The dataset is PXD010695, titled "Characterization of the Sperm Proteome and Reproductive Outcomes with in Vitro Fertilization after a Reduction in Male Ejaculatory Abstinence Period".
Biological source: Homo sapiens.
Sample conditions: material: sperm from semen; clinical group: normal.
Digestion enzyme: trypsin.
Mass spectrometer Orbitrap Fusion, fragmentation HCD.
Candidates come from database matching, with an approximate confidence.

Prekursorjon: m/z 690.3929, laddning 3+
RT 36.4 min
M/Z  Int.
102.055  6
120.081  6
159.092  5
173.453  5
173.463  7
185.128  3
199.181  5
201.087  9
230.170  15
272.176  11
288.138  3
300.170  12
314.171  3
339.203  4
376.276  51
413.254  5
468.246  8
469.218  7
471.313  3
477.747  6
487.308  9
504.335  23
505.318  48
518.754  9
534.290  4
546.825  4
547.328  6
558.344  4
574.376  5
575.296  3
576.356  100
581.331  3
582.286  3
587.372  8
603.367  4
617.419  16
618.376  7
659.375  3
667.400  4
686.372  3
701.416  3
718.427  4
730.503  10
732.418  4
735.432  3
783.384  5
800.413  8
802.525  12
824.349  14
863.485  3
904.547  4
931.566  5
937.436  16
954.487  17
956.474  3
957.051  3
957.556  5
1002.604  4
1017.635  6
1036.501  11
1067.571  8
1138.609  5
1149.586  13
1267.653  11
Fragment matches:
m/z 376.276: y_1 +K(+229.16)
m/z 505.318: y_2 +E
m/z 576.356: y_3 +A
m/z 802.525: y_5 +LI
m/z 931.566: y_6 +E
m/z 1002.604: y_7 +A
m/z 558.344: y_8++ +L
m/z 300.170: b_2 +WL
m/z 413.254: b_3 +L
m/z 686.372: b_5 +LC(+57.02)
m/z 800.413: b_6 +N
m/z 954.487: b_8 +PG
m/z 1067.571: b_9 +L
m/z 1138.609: b_10 +A
m/z 1267.653: b_11 +E
m/z 487.308: y_2-H2O
m/z 783.384: b_6-NH3
m/z 272.176: a_2
m/z 185.128: internal LA
m/z 201.087: internal AE
m/z 314.171: internal LAE
m/z 339.203: internal PGLA
m/z 468.246: internal PGLAE
m/z 581.331: internal PGLAEL
m/z 102.055: immonium E
m/z 159.092: immonium W
m/z 230.170: cleaved tag
Best hit: WLLLC(+57.02)NPGLAELIAEK(+229.16) [99%]
Elemental formula: C93[13C]4H158N21[15N]O25S; Theoretical neutral mass: 2068.1594 Da; Error: -1.2 ppm; Matched intensity: 60%; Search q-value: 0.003; Protein match: Glycogen phosphorylase, liver form (PYGL, P06737); Organism: Homo sapiens; Precursor neutral mass: 2068.157 Da; Order taken from the database: W1-L2, L4-C5, P7-G8